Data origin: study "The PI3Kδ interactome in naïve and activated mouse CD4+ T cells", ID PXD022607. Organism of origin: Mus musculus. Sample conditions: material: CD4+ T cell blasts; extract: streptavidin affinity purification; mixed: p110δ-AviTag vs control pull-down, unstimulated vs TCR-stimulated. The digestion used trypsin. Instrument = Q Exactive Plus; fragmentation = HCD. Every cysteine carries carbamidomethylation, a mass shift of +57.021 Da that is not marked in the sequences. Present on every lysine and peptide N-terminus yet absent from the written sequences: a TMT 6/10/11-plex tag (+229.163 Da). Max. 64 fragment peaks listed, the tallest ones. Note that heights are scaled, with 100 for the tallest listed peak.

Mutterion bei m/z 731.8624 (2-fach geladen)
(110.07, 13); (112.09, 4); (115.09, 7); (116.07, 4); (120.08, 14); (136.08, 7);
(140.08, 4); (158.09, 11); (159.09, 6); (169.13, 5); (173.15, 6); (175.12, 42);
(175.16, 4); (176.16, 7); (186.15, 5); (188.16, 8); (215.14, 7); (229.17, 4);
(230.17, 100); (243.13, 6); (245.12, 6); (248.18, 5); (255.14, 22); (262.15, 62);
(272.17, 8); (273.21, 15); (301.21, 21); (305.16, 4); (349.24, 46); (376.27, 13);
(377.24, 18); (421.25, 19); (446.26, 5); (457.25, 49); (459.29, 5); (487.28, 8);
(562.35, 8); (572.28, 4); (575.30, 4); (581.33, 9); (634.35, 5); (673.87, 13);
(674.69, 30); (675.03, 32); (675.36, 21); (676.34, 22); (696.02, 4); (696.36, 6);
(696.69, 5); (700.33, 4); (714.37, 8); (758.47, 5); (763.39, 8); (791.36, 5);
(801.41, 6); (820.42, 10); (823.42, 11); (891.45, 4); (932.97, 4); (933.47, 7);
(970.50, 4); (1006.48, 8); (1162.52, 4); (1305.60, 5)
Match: AWFEGAN(+0.98)GQPR (near certain, 99%)
Modified residues: deamidation on N7
Elemental formula: C63[13C]4H96N17[15N]O19
Cleavages seen: 9 of 10
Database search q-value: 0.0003
Protein: Coronin-7 (Coro7, Q9D2V7)
Taxon: Mus musculus
Neutral mass: 1461.710 Da
Peak labels: imm(R-NH3) 112.09, imm(F) 120.08, y1-NH3 158.09, imm(W) 159.09, y1 175.12, whole tag 230.17, y2-NH3 255.14, y2 272.17, a1 273.21, b1 301.21, y4 457.25, a2 459.29, b2 487.28, y5 572.28, b3 634.35, y7 700.33, b4 763.39, b5 820.42, b6 891.45, b7 1006.48, y10 1162.52